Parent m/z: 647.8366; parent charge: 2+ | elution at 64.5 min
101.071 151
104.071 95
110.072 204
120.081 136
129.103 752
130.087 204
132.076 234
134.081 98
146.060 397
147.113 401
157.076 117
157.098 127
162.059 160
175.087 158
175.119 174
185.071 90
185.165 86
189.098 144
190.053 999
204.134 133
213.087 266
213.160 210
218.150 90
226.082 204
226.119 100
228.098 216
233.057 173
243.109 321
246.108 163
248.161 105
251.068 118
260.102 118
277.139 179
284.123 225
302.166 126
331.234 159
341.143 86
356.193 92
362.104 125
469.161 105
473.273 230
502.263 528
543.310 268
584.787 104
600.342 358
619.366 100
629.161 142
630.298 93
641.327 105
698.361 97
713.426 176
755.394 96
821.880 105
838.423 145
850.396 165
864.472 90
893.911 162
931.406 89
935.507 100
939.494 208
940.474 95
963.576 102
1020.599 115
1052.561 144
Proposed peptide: NQLTAM(+31.99)SSVLAK
Confidence: strong
Backbone bonds with an ion: 5 of 11
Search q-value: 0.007
From protein: Eukaryotic translation initiation factor 3 subunit A (EIF3A, Q14152)
Organism: Homo sapiens
Explained peaks: 147.113 [y1+], 218.150 [y2+], 331.234 [y3+], 1052.561 [y10+], 243.109 [b2+], 356.193 [b3+], 129.103 [y1-H2O+], 130.087 [y1-NH3+], 226.082 [b2-NH3+], 101.071 [imm(Q)]

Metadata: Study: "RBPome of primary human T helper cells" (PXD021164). The sample derives from Homo sapiens. The study maps RNA-binding proteins (the RBPome) of primary T helper cells by UV crosslinking followed by oligo-dT RNA interactome capture and orthogonal organic phase separation. This human RNA interactome capture subset compares UV-crosslinked with non-crosslinked CD4+ T cell blasts cultured under TH0 conditions from separate donors, plus one induced regulatory T cell sample. Recorded for this sample: material: induced regulatory CD4+ T cells; treatment: UV crosslinking; extract: oligo-dT RNA interactome capture eluate, RNase treated. The proteins underwent trypsin digestion. Spectra were recorded on Q Exactive HF using HCD fragmentation.